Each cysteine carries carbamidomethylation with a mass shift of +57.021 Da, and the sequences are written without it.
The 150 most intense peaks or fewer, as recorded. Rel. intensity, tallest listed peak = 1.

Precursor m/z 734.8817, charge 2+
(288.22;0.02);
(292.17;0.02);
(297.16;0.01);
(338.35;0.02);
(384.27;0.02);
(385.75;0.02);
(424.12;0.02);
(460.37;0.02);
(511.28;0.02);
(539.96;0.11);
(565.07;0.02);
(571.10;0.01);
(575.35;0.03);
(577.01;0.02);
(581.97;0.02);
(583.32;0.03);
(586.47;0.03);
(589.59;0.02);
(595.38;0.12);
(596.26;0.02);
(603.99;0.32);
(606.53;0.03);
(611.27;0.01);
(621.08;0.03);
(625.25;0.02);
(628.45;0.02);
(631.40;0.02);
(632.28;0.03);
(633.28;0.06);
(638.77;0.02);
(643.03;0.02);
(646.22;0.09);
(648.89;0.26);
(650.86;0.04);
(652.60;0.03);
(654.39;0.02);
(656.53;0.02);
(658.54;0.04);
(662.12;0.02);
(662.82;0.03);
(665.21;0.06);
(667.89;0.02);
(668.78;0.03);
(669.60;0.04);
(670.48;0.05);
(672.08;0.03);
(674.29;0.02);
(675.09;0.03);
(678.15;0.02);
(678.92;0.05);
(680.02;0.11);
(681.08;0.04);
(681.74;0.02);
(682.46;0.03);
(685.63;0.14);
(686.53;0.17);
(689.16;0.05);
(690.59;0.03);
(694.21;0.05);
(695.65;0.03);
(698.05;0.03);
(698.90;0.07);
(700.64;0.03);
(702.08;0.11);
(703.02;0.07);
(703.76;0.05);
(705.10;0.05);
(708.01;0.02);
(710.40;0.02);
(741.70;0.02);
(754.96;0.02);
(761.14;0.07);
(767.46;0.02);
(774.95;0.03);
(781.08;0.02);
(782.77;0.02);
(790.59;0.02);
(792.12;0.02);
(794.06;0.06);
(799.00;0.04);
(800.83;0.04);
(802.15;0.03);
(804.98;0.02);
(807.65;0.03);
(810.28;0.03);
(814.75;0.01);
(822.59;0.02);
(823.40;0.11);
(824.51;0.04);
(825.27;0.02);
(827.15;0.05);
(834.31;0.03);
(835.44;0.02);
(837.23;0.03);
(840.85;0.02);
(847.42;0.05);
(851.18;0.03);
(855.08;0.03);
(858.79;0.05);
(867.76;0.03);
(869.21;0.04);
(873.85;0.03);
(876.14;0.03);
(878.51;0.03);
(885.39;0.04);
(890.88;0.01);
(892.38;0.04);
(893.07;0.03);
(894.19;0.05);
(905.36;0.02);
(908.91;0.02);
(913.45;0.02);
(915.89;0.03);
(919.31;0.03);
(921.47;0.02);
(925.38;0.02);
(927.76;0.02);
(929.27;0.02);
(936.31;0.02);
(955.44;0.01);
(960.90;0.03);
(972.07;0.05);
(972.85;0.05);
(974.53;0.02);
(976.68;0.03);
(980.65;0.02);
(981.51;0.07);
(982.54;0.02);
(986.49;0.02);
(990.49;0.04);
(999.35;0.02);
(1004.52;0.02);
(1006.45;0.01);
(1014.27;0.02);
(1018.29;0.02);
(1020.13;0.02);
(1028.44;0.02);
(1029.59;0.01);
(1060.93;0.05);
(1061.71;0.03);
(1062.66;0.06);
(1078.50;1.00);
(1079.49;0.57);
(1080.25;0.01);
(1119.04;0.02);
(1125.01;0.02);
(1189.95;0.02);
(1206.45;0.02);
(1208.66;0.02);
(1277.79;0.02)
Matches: {"VYKPSAGNNSLYR": "99%"}
Mods: none | Molecular formula: C65H101N19O20 | Calculated monoisotopic mass: 1467.7470 Da | Intensity explained: 37% | Bond coverage: 5 of 12 | Protein match: Beta-2-glycoprotein 1 (APOH, P02749) | Species: Homo sapiens | Neutral mass: 1467.749 Da | Order not fixed by the main ion series: P4-S5, G7-R13
Peak identities: 539.96 [y10²⁺] | 575.35 [b5] | 603.99 [y11²⁺] | 646.22 [b6] | 685.63 [y12²⁺] | 686.53 [b7-NH3] | 823.40 [y7] | 824.51 [y7 M+1] | 913.45 [b9-H2O] | 1078.50 [y10] | 1079.49 [y10 M+1]

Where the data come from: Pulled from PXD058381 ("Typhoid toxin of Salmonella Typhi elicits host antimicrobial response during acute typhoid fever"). The biological material was derived from Homo sapiens. Conditions of this sample: material: blood plasma, immunodepleted of 14 abundant proteins. The protease used was trypsin. The peptide ions were fragmented by CID; the mass spectrometer was LTQ Orbitrap Elite. Low-resolution MS/MS; allow 0.5 m/z on fragment masses.